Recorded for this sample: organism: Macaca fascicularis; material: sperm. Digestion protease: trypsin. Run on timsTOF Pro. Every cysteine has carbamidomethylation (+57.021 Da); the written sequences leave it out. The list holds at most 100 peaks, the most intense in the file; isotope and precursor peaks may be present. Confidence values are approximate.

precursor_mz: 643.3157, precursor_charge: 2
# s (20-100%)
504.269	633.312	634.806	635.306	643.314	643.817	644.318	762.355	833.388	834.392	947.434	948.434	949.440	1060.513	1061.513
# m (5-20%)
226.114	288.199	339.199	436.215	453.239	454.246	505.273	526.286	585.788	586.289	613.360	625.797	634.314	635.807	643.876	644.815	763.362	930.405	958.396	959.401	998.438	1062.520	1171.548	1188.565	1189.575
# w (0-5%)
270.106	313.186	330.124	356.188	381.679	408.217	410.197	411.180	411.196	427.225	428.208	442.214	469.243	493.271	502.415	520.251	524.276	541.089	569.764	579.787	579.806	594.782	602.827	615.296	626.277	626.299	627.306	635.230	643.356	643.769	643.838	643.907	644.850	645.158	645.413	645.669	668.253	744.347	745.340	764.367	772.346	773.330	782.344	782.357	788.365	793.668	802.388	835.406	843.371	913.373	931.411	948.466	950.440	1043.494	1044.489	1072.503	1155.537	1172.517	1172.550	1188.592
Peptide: PQINAEESEIR
Probability correct: 0.99
Monoisotopic mass: 1284.6310 Da | Matched intensity: 80% | Measured neutral mass: 1284.617 Da
Assigned peaks:
947.43 → y(8)
643.31 → p²⁺
1060.51 → y(9)
643.82 → p²⁺ 13C
833.39 → y(7)
1061.51 → y(9) 13C
635.31 → b(6)-H2O
762.36 → y(6)
948.43 → y(8) 13C
634.81 → p-NH3²⁺
633.31 → y(5)
949.44 → y(8) 13C2
504.27 → y(4)
834.39 → y(7) 13C
339.20 → b(3)
1062.52 → y(9) 13C2
453.24 → b(4)
634.31 → y(5) 13C
1189.58 → y(10) 13C
1171.55 → y(10)-NH3
930.41 → y(8)-NH3
226.11 → b(2)
505.27 → y(4) 13C
763.36 → y(6) 13C
436.22 → b(4)-NH3
1188.57 → y(10)
288.20 → y(2)
585.79 → y(10)-H2O²⁺
998.44 → b(9)
454.25 → b(4) 13C
586.29 → y(10)-H2O²⁺ 13C
615.30 → y(5)-H2O
744.35 → y(6)-H2O
1043.49 → y(9)-NH3
1044.49 → y(9)-NH3 13C
931.41 → y(8)-NH3 13C
524.28 → b(5)
356.19 → internal-QIN
1172.55 → y(10)-NH3 13C
427.23 → internal-QINA
330.12 → internal-AEE
782.36 → b(7)
764.37 → y(6) 13C2
381.68 → y(6)²⁺
950.44 → y(8) 13C3
428.21 → internal-INAE